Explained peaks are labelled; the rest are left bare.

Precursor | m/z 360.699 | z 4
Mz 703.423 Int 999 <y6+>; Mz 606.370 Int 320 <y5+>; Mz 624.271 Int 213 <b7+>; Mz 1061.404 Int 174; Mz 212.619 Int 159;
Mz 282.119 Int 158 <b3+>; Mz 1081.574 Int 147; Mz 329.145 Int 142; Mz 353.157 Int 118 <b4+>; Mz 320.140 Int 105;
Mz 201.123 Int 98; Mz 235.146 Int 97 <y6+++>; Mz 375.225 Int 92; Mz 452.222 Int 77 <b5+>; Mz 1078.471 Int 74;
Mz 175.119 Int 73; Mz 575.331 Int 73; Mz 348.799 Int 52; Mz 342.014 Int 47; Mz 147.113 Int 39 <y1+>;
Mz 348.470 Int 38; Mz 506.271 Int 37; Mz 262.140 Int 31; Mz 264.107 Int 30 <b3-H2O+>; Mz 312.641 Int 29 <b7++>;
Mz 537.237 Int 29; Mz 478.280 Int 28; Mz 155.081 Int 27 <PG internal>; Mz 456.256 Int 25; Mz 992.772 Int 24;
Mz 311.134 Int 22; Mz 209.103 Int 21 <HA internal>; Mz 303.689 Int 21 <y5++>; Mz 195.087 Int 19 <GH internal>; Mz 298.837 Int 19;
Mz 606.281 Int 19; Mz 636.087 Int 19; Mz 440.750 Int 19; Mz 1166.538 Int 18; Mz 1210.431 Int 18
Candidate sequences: {"SGHAVGDIPGVRFK": "99%"}
Molecular formula: C64H102N20O18
Calculated monoisotopic mass: 1438.7681 Da
Share of listed intensity explained: 58%
Bond coverage: 7 of 13
Protein's organism: Caenorhabditis elegans
Measured neutral mass: 1438.767 Da
Order not fixed by the main ion series: S1-H3, G6-D7, G10-F13

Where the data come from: Species of origin: Caenorhabditis elegans. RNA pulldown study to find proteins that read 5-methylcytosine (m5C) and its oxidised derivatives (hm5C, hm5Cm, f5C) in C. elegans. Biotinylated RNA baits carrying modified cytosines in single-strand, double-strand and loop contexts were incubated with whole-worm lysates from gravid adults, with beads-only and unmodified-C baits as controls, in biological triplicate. Conditions of this sample: material: whole worm lysate, RNA bait pulldown; time: gravid adult; medium: NGM plates with E. coli HB101. Enzymatic digestion was performed using trypsin. MS/MS acquired on Q Exactive. Fragment peaks have been charge-reduced to 1+ wherever their charge could be determined.